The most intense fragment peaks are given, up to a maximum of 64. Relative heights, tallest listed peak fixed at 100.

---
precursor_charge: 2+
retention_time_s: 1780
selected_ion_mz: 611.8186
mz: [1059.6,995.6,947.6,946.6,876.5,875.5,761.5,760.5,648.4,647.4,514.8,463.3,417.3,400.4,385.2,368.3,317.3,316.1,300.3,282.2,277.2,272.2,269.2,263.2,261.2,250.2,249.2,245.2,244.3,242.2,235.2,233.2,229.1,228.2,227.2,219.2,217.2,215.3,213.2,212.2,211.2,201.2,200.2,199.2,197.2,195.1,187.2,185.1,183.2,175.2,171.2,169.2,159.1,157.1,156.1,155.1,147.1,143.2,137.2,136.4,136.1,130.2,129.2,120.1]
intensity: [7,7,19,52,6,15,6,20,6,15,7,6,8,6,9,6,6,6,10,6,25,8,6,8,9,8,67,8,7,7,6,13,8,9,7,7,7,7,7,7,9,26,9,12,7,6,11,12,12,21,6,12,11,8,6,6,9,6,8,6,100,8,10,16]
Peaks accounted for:
a2	249.2
y8	946.6
b2	277.2
y1	175.2
y6	760.5
y8 iso1	947.6
y5	647.4
y7	875.5
y3	417.3
y1-H2O	157.1
y9	1059.6
b4	463.3
y5 iso1	648.4
y6 iso1	761.5
y3-NH3	400.4
y7 iso1	876.5
Putative peptide: YLADITEIER 0.99
Formula: C54H87N13O19
Theoretical neutral mass: 1221.6241 Da
Error: -1.2 ppm
Bonds covered: 7 of 9
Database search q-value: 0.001
Organism: Apis mellifera

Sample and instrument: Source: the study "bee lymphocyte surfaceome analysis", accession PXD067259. The sample was sourced from Apis mellifera. Experimental condition: material: hemocytes; extract: cell-surface tryptic shaving peptides. Cleaved with trypsin. MS/MS on Orbitrap Exploris 240, fragmentation by HCD. Fragment m/z values are accurate only to about 0.5.